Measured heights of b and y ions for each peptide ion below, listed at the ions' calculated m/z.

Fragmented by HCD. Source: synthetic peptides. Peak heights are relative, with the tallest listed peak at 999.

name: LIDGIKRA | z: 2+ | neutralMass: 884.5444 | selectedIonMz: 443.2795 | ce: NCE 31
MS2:
(227.175;90) b2; (246.156;40) y2; (272.682;50) y5++; (330.195;170) y6++; (374.251;70) y3; (386.737;170) y7++
(487.335;40) y4; (544.357;370) y5; (659.383;999) y6; (772.468;160) y7

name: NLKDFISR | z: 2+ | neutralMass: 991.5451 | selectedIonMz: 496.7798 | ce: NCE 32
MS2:
(175.119;50) y1; (228.134;90) b2; (262.151;80) y2; (375.235;70) y3; (383.216;270) y6++; (439.758;120) y7++
(471.256;50) b4; (522.303;430) y4; (637.330;999) y5; (765.425;909) y6; (878.509;50) y7

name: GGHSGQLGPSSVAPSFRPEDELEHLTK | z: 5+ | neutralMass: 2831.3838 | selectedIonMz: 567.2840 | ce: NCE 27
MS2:
(147.113;39) y1; (248.160;65) y2; (252.109;26) b3; (319.156;39) b7++; (347.667;130) b8++; (361.245;39) y3
(370.719;13) y6++; (396.193;13) b9++; (435.240;26) y7++; (439.709;39) b10++; (483.225;26) b11++; (498.303;65) y4
(524.221;324) b6; (534.270;26) y13+++; (566.621;765) y14+++; (590.300;311) y15+++; (623.323;13) y16+++; (627.346;39) y5
(637.305;208) b7; (652.334;26) y17+++; (681.344;26) y18+++; (683.852;13) y11++; (694.327;584) b8; (713.695;376) y19+++
(732.703;13) y20+++; (740.430;13) y6; (757.386;65) y12++; (800.902;156) y13++; (811.905;26) b17++; (849.428;999) y14++
(869.473;26) y7; (884.947;428) y15++; (934.481;91) y16++; (977.997;143) y17++; (1021.513;130) y18++

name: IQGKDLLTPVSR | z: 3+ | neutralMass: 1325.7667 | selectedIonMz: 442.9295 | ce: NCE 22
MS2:
(229.640;500) y4++; (242.150;140) b2; (262.151;30) y2; (280.164;170) y5++; (328.192;20) b6++; (361.219;50) y3
(384.734;90) b7++; (435.258;190) b8++; (458.272;999) y4; (542.293;20) b5; (543.319;330) y10++; (559.320;270) y5
(607.349;180) y11++; (655.377;80) b6; (672.404;30) y6; (768.461;120) b7; (869.509;100) b8; (900.515;20) y8

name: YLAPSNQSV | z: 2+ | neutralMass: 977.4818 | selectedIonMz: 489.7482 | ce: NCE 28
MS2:
(118.086;559) y1; (205.118;619) y2; (277.155;999) b2; (348.192;310) b3; (631.305;390) y6; (646.320;120) b6
(702.342;290) y7; (774.378;150) b7; (861.410;90) b8

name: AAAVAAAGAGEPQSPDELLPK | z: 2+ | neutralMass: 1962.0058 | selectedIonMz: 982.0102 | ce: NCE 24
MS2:
(147.113;20) y1; (214.119;70) b3; (244.166;450) y2; (313.187;120) b4; (357.250;90) y3; (384.224;170) b5
(455.261;330) b6; (470.334;20) y4; (526.298;260) b7; (562.303;20) y10++; (583.320;240) b8; (599.376;40) y5
(654.357;280) b9; (711.378;110) b10; (754.883;30) y15++; (790.402;30) y16++; (811.456;130) y7; (825.920;30) y17++
(840.421;350) b11; (875.455;20) y18++; (898.488;80) y8; (1065.532;30) b13; (1123.599;999) y10; (1152.564;50) b14
(1252.642;100) y11; (1309.663;460) y12; (1380.701;140) y13; (1437.722;420) y14; (1508.759;200) y15; (1579.796;110) y16
(1606.771;30) b18; (1650.833;80) y17; (1719.855;100) b19